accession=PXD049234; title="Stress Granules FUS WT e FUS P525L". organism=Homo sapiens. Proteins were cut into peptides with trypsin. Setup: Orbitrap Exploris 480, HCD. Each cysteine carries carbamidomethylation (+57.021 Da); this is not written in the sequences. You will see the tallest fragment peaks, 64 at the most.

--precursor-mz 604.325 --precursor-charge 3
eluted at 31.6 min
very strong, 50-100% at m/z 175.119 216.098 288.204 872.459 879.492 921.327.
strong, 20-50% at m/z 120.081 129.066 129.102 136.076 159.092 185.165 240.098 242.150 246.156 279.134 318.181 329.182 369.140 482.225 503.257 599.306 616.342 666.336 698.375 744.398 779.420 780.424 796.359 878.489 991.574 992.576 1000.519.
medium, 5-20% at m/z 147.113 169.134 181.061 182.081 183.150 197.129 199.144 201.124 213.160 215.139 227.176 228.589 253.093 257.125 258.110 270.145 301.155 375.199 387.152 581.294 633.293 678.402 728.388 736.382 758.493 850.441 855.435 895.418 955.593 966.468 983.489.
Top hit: EQEIVVLQQQLQEAR
Posterior probability: 0.99
Not ruled out: n/a
Formula: C77H131N23O27
Calculated monoisotopic mass: 1809.9585 Da
Bonds covered: 12 of 14
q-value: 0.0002
Protein: Centrosome-associated protein CEP250 (CEP250, Q9BV73)
Residues: 1777-1791
Neutral mass: 1809.953 Da
Residues the ladder does not order: E1-Q2, I4-V5
Fragment ions: 175.119 is y1, 246.156 is y2, 375.199 is y3, 503.257 is y4, 616.342 is y5, 744.398 is y6, 872.459 is y7, 1000.519 is y8, 258.110 is b2, 387.152 is b3, 599.306 is b5, 698.375 is b6, 855.435 is y7-NH3, 983.489 is y8-NH3, 240.098 is b2-H2O, 369.140 is b3-H2O, 482.225 is b4-H2O, 581.294 is b5-H2O